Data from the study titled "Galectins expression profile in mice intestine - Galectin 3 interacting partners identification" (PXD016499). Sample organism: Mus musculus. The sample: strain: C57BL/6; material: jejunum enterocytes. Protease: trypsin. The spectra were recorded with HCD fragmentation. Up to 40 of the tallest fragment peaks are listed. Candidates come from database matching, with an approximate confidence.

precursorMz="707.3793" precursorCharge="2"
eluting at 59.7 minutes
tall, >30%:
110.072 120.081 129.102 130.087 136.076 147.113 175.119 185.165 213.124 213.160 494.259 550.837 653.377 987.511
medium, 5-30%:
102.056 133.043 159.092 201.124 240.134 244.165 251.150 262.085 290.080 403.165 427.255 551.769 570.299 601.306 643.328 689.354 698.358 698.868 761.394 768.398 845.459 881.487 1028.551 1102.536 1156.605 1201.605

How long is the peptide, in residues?
Residues: 11.

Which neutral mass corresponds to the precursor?
From (m/z − 1.00728) × 2 we get 1412.744 Da.

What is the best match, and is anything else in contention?
KEQFLDHLLDR
Estimated confidence: 0.99

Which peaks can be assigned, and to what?
Imm-H = 110.072, y1 = 175.119, Imm-F = 120.081, y5 = 653.377, parent-NH3^2+ = 698.868, y6 = 768.398, y8 = 1028.551, y9-NH3^2+ = 570.299, b6 = 761.394, y10^2+ = 643.328, Imm-E = 102.056, b2-H2O = 240.134, y7 = 881.487, y9 = 1156.605

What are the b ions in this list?
b6.

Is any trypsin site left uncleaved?
The sequence shows 1: after K1.

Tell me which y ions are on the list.
y1, y5, y6, y7, y8, y9 and y10.